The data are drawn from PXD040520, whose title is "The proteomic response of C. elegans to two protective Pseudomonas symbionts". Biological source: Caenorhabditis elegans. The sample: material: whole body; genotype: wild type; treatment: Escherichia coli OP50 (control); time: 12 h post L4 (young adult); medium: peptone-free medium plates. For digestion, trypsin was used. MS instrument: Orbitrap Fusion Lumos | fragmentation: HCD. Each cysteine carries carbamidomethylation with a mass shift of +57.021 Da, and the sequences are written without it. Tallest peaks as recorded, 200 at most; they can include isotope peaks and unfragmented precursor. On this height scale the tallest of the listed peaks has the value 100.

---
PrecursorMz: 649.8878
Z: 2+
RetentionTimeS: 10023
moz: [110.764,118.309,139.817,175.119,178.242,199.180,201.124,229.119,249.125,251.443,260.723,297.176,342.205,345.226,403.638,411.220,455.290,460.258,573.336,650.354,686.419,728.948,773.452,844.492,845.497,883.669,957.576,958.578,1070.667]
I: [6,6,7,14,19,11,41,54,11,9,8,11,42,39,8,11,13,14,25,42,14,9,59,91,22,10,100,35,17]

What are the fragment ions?
175.119 y1; 345.226 y3; 460.258 y4; 573.336 y5; 686.419 y6; 773.452 y7; 844.492 y8; 957.576 y9; 1070.667 y10; 229.119 b2; 342.205 b3; 455.290 b4; 201.124 a2; 845.497 y8 iso1; 958.578 y9 iso1

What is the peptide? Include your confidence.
{"DLILASLLDGIR": "99%"}